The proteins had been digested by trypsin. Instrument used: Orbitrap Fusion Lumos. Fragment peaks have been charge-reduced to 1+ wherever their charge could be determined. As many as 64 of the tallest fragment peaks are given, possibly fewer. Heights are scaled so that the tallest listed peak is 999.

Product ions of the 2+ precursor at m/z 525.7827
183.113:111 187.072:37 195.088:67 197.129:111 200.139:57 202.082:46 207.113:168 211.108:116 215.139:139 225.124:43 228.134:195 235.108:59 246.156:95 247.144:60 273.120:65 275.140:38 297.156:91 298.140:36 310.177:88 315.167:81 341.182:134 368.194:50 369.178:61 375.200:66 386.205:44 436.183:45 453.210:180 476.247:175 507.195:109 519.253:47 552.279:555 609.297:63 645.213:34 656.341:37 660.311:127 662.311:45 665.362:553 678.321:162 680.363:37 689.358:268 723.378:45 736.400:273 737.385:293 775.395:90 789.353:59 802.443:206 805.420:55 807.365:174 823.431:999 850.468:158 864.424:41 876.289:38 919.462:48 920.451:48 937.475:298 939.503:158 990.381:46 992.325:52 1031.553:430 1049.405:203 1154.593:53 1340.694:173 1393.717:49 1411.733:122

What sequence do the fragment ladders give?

Precursor neutral mass is 1049.551 Da (m/z 525.7827, charge state 2+).

y ladder from the C-terminus, baseline water + proton = 19.018:
y? 453.210: +434.192 = residues not identified by this step
y? 552.279: +99.069 = V
y? 665.362: +113.083 = L/I
y? 736.400: +71.038 = A
y? 823.431: +87.031 = S
y? 937.475: +114.044 = N
Difference between MH+ and the last y ion: 113.08 = L/I

b ladder as read from the N-terminus, with a proton (1.007) as the base:
b2 228.134: +227.127 = a gap that may be A + R, or L/I + N, or Q + V (this step gives no order)
b3 315.167: +87.033 = S
b4 386.205: +71.038 = A

Result: LNSALV[434.192 Da], incomplete where a mass is shown. L stands for leucine or isoleucine, which have the same mass.

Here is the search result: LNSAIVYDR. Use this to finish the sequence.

The gap of 434.192 is YDR, calculated 434.191.
Peptide mass: 1049.551 Da (calculated).

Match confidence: 99%
Explained peaks: 200.139 = a2 | 202.082 = NS internal | 211.108 = b2-NH3 | 228.134 = b2 | 273.120 = y2-NH3 | 297.156 = b3-H2O | 298.140 = b3-NH3 | 315.167 = b3 | 368.194 = b4-H2O | 369.178 = b4-NH3 | 386.205 = b4 | 436.183 = y3-NH3 | 453.210 = y3 | 552.279 = y4 | 665.362 = y5 | 736.400 = y6 | 805.420 = y7-H2O | 823.431 = y7 | 919.462 = y8-H2O | 920.451 = y8-NH3 | 937.475 = y8